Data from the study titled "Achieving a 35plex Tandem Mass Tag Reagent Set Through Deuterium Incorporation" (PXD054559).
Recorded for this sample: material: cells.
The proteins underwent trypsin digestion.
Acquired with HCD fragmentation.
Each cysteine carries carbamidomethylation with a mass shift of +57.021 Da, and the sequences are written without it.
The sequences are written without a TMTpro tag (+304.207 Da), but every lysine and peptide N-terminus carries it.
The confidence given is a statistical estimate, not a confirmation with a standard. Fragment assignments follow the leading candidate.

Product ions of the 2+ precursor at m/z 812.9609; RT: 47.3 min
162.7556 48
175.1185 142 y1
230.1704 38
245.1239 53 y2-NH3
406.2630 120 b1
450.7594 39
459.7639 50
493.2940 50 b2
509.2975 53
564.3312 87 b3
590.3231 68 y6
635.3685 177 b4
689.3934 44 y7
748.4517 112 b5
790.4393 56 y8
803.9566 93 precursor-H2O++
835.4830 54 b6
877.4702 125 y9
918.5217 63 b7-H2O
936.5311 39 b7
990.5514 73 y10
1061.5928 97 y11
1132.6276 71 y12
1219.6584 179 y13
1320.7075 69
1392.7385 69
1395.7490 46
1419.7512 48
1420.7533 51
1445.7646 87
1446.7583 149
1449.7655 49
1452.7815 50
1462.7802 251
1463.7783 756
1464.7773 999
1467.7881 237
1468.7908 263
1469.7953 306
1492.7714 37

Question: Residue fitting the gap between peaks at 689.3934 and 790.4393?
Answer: The separation is 101.0459, consistent with threonine (T) at residue mass 101.0477.

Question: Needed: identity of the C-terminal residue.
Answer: R = arginine.

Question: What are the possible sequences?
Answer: {"TSAALSTVGSAISR": "99%"}

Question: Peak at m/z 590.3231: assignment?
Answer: Identity of m/z 590.3231: y6 - the last 6 residues (GSAISR), charge 1+.